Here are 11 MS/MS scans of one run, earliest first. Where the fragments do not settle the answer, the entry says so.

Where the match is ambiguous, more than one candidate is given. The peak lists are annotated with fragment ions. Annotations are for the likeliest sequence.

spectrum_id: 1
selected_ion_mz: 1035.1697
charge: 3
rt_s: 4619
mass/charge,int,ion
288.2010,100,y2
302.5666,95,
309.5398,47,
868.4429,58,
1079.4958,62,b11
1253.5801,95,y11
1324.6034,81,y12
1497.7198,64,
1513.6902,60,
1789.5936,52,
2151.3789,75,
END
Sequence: ATDEVIQHGGALGLGVAGMASGDEGLYEDLR at M+2 (60%)

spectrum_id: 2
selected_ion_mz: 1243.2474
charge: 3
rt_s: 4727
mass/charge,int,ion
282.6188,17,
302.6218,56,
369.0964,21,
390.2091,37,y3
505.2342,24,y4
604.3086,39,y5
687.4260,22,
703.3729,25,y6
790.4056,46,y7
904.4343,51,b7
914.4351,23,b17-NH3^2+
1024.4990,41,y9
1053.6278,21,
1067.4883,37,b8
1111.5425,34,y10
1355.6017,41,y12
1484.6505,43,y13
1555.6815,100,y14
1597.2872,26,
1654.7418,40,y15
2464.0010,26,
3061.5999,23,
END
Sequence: NYRDQQVYGAGSSSLFAVQVAEDESSFSVVDNTR at M+2 (85%) or NYRDQQVYGAGSSSLFAVQ(deam)VAEDESSFSVVDNTR at M+1 (5%)
The extra dalton could be deamidation or an isotope peak.
Mods: none
Intensity explained: 73%
Bond coverage: 13 of 33

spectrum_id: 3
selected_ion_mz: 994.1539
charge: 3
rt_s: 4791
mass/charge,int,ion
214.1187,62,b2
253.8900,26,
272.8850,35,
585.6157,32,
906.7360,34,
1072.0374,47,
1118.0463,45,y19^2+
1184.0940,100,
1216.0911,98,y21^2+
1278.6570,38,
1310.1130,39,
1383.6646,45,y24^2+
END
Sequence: NVFSTPVSEPSDLLLVESLDTM(ox)REER at M+1 (55%)

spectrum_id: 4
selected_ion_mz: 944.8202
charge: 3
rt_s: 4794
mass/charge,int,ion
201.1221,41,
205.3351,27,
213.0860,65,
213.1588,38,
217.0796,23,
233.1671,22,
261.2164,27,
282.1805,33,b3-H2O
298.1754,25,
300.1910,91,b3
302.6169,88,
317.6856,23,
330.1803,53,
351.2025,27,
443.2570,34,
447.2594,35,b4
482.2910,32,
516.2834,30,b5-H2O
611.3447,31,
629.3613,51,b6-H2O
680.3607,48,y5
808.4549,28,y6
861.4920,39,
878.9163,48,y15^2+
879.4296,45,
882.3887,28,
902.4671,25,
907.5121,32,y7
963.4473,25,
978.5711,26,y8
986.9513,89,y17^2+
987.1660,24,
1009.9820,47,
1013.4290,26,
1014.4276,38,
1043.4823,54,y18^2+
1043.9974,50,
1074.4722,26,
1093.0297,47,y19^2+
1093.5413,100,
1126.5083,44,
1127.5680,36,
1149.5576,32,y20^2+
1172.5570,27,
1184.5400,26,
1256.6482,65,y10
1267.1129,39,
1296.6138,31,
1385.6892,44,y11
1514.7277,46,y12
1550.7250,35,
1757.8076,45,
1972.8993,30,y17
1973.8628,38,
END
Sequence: SVIFSIVISEGGQEEYDAVKQEYLK at M+1 (98%)
Mods: none
Intensity explained: 38%
Bond coverage: 14 of 24

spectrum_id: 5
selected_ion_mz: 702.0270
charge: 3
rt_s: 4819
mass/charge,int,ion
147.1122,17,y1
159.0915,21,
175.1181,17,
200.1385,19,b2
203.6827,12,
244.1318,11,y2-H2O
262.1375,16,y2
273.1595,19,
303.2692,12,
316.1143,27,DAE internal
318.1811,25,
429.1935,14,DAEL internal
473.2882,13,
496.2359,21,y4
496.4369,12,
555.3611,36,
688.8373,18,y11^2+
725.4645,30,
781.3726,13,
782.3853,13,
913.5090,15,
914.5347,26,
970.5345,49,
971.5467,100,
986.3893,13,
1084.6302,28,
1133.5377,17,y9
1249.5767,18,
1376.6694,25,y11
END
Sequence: AKDAELVKDYLDFVFSDK at M+1 (90%)
Mods: none
Intensity explained: 28%
Bond coverage: 6 of 17

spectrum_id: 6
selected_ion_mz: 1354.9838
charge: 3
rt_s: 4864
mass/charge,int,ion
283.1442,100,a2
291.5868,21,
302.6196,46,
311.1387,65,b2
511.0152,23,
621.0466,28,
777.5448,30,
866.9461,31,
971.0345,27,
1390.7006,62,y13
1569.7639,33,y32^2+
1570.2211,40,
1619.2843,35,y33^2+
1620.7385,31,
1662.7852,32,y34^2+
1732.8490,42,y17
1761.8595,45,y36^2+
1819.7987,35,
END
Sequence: YFIDPTSVSASEMEAGVISGLSSPASSPGVGAEEEGKYVR at M+2 (60%)

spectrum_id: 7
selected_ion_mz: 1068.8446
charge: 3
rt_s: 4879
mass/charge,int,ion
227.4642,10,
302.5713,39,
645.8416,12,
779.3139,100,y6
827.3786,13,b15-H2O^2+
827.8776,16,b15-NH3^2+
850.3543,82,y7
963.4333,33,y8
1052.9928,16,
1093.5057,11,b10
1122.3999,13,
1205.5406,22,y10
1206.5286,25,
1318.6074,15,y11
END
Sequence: VTNFSSDVKDAENYTVLLNQLAPEMC(cam)SR at M+3 (35%) or VTNFSSDVKDAEN(deam)YTVLLNQLAPEMC(cam)SR at M+2 (20%)
The extra dalton could be deamidation or an isotope peak.

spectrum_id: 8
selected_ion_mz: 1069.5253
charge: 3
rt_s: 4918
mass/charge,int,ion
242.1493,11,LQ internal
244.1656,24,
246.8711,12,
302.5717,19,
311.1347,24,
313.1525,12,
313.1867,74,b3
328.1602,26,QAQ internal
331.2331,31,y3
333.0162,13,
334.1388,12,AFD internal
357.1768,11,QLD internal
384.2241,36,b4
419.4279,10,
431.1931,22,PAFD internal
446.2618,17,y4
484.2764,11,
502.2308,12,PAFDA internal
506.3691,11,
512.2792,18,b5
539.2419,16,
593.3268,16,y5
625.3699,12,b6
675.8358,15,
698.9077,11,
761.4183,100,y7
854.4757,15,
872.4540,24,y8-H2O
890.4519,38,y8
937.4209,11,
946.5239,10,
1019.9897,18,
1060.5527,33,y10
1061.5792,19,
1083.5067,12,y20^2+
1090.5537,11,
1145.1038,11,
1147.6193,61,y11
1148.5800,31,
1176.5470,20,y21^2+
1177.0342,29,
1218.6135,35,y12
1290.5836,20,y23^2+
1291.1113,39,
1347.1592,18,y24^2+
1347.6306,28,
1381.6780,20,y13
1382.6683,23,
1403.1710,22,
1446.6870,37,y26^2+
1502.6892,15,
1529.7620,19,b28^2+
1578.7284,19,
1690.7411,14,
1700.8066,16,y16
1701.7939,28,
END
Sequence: ALQAQLDLWQAEHGDFYASGIEPAFDALK at M+2 (98%)
Mods: none
Intensity explained: 59%
Bond coverage: 17 of 28

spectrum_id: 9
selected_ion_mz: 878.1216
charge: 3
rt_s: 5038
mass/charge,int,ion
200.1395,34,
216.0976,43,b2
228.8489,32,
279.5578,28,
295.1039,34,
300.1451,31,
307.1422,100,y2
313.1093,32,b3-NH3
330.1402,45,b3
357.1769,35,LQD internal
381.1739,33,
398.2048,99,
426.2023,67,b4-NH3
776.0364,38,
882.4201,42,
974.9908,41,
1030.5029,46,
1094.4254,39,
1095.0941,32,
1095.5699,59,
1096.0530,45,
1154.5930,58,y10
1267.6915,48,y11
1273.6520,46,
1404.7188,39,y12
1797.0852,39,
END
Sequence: QSNILQDIDSLHLFAQVTTSIC(cam)K at M+1 (85%)
Mods: carbamidomethylation on C22
Intensity explained: 39%
Bond coverage: 6 of 22

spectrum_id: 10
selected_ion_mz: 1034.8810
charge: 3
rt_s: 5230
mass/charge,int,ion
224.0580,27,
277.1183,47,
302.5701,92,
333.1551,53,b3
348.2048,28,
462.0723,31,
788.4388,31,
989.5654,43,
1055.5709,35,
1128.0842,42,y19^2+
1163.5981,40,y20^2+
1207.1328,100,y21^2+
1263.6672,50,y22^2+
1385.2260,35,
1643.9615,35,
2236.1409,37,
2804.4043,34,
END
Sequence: NAFELLSAYDELVTLGYRENLSLTQIK at M+2 (60%)

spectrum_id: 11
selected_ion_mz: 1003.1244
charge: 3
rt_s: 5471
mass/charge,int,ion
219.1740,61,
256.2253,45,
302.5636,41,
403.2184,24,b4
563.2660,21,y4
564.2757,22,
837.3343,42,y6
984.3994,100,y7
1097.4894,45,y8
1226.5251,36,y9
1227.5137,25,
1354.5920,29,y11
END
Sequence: STTLVNYLSDAWNWGAEIFC(cam)NC(cam)EVR at M+2 (75%) or STTLVNYLSDAWN(deam)WGAEIFC(cam)NC(cam)EVR at M+1 (5%) or STTLVN(deam)YLSDAWNWGAEIFC(cam)NC(cam)EVR at M+1 (5%)
The extra dalton could be deamidation or an isotope peak.

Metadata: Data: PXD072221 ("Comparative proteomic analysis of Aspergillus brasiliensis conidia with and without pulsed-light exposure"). This one is from Aspergillus brasiliensis CBS 101740. Shotgun proteomics compared Aspergillus brasiliensis conidia exposed to a high-fluence pulsed-light treatment (xenon lamp) with untreated conidia, to assess molecular alterations such as oxidative damage. Four biological replicates per condition, label-free. Experimental condition: strain: CBS 101740; material: conidia; treatment: untreated control; dose: 0 J/cm2. Digestion enzyme: trypsin. Which instrument? Q Exactive HF.